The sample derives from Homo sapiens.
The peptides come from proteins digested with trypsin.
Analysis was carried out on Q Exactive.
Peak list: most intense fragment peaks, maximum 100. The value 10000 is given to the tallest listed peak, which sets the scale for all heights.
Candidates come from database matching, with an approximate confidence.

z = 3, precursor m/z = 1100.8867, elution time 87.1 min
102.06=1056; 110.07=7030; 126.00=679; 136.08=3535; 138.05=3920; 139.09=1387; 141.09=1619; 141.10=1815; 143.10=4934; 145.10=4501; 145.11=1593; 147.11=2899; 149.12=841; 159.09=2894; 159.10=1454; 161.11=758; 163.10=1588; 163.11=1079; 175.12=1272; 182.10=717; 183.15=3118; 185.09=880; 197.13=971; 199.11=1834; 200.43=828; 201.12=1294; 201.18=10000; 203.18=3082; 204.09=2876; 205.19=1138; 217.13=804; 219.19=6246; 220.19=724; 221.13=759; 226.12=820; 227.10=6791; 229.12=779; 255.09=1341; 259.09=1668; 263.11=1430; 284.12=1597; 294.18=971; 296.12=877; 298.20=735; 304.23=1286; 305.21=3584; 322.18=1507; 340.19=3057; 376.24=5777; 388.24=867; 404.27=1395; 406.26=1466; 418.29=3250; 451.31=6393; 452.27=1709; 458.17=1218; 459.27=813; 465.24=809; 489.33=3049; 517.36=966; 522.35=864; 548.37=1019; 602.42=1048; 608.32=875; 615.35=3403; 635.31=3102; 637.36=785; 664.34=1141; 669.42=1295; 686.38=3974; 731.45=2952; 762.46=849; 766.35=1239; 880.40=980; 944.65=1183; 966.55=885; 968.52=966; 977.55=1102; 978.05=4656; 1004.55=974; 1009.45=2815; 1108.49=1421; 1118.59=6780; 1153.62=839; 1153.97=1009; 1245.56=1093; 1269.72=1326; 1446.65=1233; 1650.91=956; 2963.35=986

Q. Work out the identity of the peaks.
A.
110.07  imm H
1118.59  b8
376.24  b1
305.21  whole tag
635.31  y5
340.19  internal PEI
489.33  b2
731.45  b4
159.09  imm W
1009.45  y8
322.18  y2
1108.49  y9
175.12  y1
766.35  y6
1245.56  y10
102.06  imm E
602.42  b3
880.40  y7
1004.55  b7
226.12  y3(2+)

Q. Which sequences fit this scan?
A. [iTRAQ8plex]-ALLEGESNPEIVIWAEHVENMPSEFR
Probability: 99%
Alternative assignments: -

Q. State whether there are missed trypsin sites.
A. Missed cleavages: none.

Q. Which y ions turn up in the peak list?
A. y1, y2, y3, y5, y6, y7, y8, y9 and y10.

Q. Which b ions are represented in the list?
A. b1, b2, b3, b4, b7 and b8.

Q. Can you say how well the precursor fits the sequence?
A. The calculated value is m/z 1100.8886, and the resulting error is -1.7 ppm.